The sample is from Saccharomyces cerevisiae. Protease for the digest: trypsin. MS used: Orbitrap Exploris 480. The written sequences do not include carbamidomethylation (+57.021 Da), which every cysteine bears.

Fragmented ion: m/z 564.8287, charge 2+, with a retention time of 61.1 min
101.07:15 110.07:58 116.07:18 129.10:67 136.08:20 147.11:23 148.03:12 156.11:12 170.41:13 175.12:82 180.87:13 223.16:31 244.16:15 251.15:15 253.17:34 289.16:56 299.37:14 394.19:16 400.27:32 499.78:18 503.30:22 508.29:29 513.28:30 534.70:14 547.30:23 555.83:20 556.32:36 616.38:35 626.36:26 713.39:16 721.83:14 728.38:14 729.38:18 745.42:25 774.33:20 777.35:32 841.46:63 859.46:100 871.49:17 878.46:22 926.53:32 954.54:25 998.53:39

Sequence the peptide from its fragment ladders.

The precursor at m/z 564.8287, charge 2+, has a neutral mass of 1127.643 Da.

y-ion ladder, read starting at the C-terminus, from H2O plus a proton (19.018):
y1 175.12: +156.10 = R
y? 503.30: +328.18 = residues not identified by this step
y? 616.38: +113.08 = L/I
y? 745.42: +129.04 = E
y? 859.46: +114.04 = N
Last y ion to whole peptide (MH+): 269.19 = tentatively L/I + R, order unknown

b ions in order from the N-terminus, measured from a proton (1.007):
b? 513.28: +512.27 = residues not identified by this step
b? 626.36: +113.08 = L/I
b? 713.39: +87.03 = S
b? 841.46: +128.07 = Q
b? 954.54: +113.08 = L/I
Last b ion to whole peptide (MH+, less water): 156.10 = R

That gives [269.19 Da]NELSQLR; these steps do not settle the rest. Read L as L or I.

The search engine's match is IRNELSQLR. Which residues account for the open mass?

269.19 Da is IR, whose residues add up to 269.185.
Peptide mass: 1127.641 Da (calculated).

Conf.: 99%
Annotation: 101.07: imm(Q); 175.12: y1; 253.17: b2-NH3; 499.78: y8-NH3 2+; 503.30: y4; 508.29: y8 2+; 513.28: b4; 555.83: p-H2O 2+; 556.32: p-NH3 2+; 616.38: y5; 626.36: b5; 713.39: b6; 745.42: y6; 841.46: b7; 859.46: y7; 954.54: b8; 998.53: y8-NH3